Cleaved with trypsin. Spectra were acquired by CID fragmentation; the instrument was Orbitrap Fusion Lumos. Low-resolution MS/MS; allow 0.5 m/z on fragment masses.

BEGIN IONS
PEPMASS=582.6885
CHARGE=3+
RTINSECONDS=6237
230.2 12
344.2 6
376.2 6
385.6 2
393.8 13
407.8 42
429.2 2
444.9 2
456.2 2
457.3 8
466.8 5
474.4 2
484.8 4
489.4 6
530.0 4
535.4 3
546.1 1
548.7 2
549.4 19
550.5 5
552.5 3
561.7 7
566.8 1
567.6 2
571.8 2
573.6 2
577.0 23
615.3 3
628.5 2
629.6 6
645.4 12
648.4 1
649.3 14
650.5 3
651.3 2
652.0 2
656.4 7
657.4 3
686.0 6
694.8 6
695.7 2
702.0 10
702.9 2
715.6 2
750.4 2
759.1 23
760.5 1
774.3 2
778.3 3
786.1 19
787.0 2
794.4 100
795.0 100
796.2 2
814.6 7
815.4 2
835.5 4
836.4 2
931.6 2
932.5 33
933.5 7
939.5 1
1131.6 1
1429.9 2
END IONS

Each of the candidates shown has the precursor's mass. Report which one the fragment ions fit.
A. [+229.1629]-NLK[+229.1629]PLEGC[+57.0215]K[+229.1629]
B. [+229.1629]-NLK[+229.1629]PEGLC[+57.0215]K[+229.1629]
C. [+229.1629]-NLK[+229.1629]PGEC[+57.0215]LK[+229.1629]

C

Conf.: very high, 99%
Interpreted peaks: 344.2 = b1+, 376.2 = y1+, 407.8 = b3++, 429.2 = a2+, 456.2 = b4++, 457.3 = b2+, 466.8 = y6++, 484.8 = b5++, 489.4 = y2+, 549.4 = b6++, 577.0 = precursor-H2O+++, 629.6 = b7++, 645.4 = y7++, 649.3 = y3+, 686.0 = b8++, 702.0 = y8++, 778.3 = y4+, 814.6 = b3+, 815.4 = b3+ isotope, 835.5 = y5+, 836.4 = y5+ isotope, 932.5 = y6+, 933.5 = y6+ isotope